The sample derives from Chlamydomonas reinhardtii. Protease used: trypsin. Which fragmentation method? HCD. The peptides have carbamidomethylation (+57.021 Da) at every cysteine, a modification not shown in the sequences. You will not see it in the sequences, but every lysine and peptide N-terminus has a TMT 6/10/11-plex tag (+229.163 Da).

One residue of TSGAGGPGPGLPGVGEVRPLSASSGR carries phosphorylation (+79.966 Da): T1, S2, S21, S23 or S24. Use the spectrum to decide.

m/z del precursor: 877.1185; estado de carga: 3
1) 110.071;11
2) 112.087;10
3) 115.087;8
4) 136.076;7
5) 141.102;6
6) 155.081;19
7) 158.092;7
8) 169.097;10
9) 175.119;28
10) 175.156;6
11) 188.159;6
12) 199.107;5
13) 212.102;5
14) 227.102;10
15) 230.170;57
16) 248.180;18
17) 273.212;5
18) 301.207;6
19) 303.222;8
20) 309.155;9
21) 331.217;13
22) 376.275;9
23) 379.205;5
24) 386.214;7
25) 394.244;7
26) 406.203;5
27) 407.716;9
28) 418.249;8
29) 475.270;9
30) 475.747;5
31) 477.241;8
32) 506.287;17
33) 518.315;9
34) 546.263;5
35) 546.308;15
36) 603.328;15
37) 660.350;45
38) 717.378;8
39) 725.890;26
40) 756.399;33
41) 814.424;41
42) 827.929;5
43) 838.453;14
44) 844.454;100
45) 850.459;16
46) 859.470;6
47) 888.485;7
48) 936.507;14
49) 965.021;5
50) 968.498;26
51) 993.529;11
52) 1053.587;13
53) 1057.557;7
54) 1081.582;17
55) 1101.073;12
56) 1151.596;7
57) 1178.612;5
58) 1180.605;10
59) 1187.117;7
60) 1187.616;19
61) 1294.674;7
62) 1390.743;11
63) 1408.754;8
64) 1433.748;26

With the modification at S21, the peptide reads TSGAGGPGPGLPGVGEVRPLS(+79.97)ASSGR. Take y4+ at 406.203 and y5+ at 477.241: this evidence fits S21 and not S23. With the modification on S21 there is a fit to y4+ at 406.203 and y5+ at 477.241; with it on S24 there is not. Ion(s) b6+ at 660.350, b8+ at 814.424 and b11+ at 1081.582: match for S21, no match for S2.

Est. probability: 0.98
Ion assignments: 175.119 y1+, 406.203 y4+, 477.241 y5+, 331.217 b1+, 418.249 b2+, 475.270 b3+, 546.308 b4+, 603.328 b5+, 660.350 b6+, 814.424 b8+, 968.498 b10+, 1081.582 b11+, 888.485 b18++, 158.092 y1-NH3+, 546.263 y6-H3PO4+, 756.399 y8-H3PO4+, 506.287 y10-H3PO4++, 725.890 y15-H3PO4++, 859.470 y18-H3PO4++, 936.507 y20-H3PO4++, 965.021 y21-H3PO4++, 993.529 y22-H3PO4++, 1057.557 y24-H3PO4++, 1101.073 y25-H3PO4++, 303.222 a1+, 518.315 a4+, 1053.587 a11+, 844.454 precursor-H3PO4+++, 155.081 internal-GP, 212.102 internal-GGP, 309.155 internal-GPGP, 112.087 Imm-R-NH3, 230.170 tag ion